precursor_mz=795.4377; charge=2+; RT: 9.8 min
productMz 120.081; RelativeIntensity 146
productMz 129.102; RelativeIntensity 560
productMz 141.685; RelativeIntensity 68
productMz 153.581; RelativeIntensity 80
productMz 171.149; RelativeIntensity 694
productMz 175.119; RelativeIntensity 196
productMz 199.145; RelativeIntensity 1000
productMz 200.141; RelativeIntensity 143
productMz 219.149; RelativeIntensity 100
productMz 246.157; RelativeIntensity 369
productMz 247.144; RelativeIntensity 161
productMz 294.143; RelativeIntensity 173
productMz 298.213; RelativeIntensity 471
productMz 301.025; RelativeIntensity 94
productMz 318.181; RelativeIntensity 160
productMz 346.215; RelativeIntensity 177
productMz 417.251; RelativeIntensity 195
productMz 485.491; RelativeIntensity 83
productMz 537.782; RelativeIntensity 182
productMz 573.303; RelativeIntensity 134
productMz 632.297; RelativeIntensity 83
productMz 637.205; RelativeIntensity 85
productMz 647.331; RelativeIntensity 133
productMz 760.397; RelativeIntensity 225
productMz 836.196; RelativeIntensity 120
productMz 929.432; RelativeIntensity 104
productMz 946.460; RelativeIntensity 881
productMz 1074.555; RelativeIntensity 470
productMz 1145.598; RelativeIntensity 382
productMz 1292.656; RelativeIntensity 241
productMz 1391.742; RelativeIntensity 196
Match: VVVFAKGEKEQEAR
Match confidence: high, 99%
Molecular formula: C70H116N20O22
Bonds covered: 9 of 13
Source protein: Large ribosomal subunit protein uL1 (rplA, A0A0K2G9K8)
Location: 71-84
Taxon: Nitrospira moscoviensis
Observed mass: 1588.861 Da
Fragment matches:
productMz 120.081; RelativeIntensity 146; ion imm F
productMz 129.102; RelativeIntensity 560; ion ?
productMz 141.685; RelativeIntensity 68; ion ?
productMz 153.581; RelativeIntensity 80; ion ?
productMz 171.149; RelativeIntensity 694; ion a(2)
productMz 175.119; RelativeIntensity 196; ion y(1)
productMz 199.145; RelativeIntensity 1000; ion b(2)
productMz 200.141; RelativeIntensity 143; ion internal AK
productMz 219.149; RelativeIntensity 100; ion internal VF-CO
productMz 246.157; RelativeIntensity 369; ion y(2)
productMz 247.144; RelativeIntensity 161; ion internal VF
productMz 294.143; RelativeIntensity 173; ion ?
productMz 298.213; RelativeIntensity 471; ion b(3)
productMz 301.025; RelativeIntensity 94; ion ?
productMz 318.181; RelativeIntensity 160; ion internal VFA
productMz 346.215; RelativeIntensity 177; ion internal VVF
productMz 417.251; RelativeIntensity 195; ion internal VVFA
productMz 485.491; RelativeIntensity 83; ion ?
productMz 537.782; RelativeIntensity 182; ion y(9)++
productMz 573.303; RelativeIntensity 134; ion y(10)++
productMz 632.297; RelativeIntensity 83; ion y(5)
productMz 637.205; RelativeIntensity 85; ion ?
productMz 647.331; RelativeIntensity 133; ion ?
productMz 760.397; RelativeIntensity 225; ion y(6)
productMz 836.196; RelativeIntensity 120; ion ?
productMz 929.432; RelativeIntensity 104; ion y(8)-NH3
productMz 946.460; RelativeIntensity 881; ion y(8)
productMz 1074.555; RelativeIntensity 470; ion y(9)
productMz 1145.598; RelativeIntensity 382; ion y(10)
productMz 1292.656; RelativeIntensity 241; ion y(11)
productMz 1391.742; RelativeIntensity 196; ion y(12)

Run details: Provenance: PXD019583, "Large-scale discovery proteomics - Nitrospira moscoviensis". This one is from Nitrospira moscoviensis. Protease for the digest: trypsin. The mass spectrometer used for acquisition was Q Exactive.